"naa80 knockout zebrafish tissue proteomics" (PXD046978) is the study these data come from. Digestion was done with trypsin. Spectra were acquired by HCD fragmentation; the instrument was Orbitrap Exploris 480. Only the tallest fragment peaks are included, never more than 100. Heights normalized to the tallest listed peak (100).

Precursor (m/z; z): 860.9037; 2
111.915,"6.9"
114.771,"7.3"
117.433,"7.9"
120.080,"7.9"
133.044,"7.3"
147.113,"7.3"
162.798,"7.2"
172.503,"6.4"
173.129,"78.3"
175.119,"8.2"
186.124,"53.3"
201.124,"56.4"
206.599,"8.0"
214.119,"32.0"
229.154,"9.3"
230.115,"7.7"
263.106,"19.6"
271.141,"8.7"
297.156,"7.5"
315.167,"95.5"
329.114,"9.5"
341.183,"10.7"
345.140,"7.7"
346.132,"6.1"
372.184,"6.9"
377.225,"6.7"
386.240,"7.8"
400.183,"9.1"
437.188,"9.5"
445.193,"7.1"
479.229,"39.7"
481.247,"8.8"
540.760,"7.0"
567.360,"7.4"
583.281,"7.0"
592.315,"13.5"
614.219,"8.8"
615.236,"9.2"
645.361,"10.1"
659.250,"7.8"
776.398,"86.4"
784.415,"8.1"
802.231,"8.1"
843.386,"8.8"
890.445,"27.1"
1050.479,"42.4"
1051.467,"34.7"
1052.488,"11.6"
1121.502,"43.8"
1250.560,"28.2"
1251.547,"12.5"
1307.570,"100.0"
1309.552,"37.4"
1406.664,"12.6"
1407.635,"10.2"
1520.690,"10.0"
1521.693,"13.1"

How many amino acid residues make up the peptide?
A total of 16 residues.

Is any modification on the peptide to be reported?
Yes; carbamidomethylation on C8 and carbamidomethylation on C13.

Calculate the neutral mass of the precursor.
By the relation M = (m/z − 1.00728) × 2, M is 1719.793 Da.

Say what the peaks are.
- 147.113: y(1) +K
- 479.229: y(4) +C[Carbamidomethyl]TA
- 592.315: y(5) +L
- 776.398: y(7) +PS
- 890.445: y(8) +N
- 1050.479: y(9) +C[Carbamidomethyl]
- 1121.502: y(10) +A
- 1250.560: y(11) +E
- 1307.570: y(12) +G
- 1406.664: y(13) +V
- 1520.690: y(14) +N
- 201.124: b(2) +TV
- 315.167: b(3) +N
- 297.156: b(3)-H2O
- 583.281: b(6)-NH3
- 173.129: a(2)
- 186.124: VN-CO internal
- 214.119: VN internal
- 271.141: NVG internal
- 400.183: NVGE internal
- 133.044: immonium C(cam)
- 1521.693: y(14) M+1

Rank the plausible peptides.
{"TVNVGEAC[Carbamidomethyl]NPSLC[Carbamidomethyl]TAK": "99%"}

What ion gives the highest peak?
The m/z 1307.570 peak is y(12), meaning the last 12 residues (GEACNPSLCTAK), charge 1+.

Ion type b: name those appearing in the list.
b2 and b3.

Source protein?
Filamin-A isoform X1 (flna, A0A8M3AYA1), residues 473 to 488.

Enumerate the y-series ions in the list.
y1, y4, y5, y7, y8, y9, y10, y11, y12, y13 and y14.